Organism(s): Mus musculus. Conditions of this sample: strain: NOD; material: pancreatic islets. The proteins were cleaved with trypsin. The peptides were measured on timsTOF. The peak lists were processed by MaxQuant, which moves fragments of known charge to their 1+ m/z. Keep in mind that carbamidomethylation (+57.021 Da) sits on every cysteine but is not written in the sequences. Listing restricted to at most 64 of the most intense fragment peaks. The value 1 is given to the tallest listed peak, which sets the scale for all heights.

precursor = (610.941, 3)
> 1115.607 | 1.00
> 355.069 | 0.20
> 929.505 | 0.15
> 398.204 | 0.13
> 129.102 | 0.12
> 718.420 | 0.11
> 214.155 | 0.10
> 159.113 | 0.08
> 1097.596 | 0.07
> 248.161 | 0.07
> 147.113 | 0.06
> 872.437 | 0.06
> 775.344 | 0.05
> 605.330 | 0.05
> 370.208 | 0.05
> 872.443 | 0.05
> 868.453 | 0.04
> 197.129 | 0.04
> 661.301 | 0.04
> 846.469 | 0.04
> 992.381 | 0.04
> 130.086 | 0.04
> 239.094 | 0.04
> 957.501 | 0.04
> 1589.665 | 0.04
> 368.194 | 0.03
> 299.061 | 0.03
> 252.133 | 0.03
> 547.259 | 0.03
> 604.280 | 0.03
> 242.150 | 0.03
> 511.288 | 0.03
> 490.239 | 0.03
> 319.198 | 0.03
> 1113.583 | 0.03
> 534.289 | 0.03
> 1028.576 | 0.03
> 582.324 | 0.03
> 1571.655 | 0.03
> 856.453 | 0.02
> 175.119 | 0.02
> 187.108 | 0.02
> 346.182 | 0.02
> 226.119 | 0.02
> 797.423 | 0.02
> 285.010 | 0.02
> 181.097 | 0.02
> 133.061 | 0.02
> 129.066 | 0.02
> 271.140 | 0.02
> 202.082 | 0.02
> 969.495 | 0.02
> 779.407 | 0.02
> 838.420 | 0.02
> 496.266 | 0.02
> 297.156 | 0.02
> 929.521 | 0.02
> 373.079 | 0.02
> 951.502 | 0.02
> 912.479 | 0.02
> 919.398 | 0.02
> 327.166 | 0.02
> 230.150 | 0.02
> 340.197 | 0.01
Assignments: 175.119 is y1 +R, 346.182 is y4 +GGG, 490.239 is y6 +GS, 547.259 is y7 +G, 604.280 is y8 +G, 661.301 is y9 +G, 775.344 is y11 +GG, 919.398 is y13 +GS, 1589.665 is y23, 242.150 is b2 +QI, 1571.655 is y23-H2O, 214.155 is a2
Rank 1: QIPGGGSGGGGSGSGGGGGGSGGGR
Conf.: fairly confident, 90%
Modified residues: none
Calculated monoisotopic mass: 1829.8001 Da
Protein match: Signal recognition particle subunit SRP68 (Srp68, Q8BMA6)
Organism: Mus musculus
Measured neutral mass: 1829.801 Da
Residues the ladder does not order: Q1-I2, P3-S12, G13-S14, G20-S21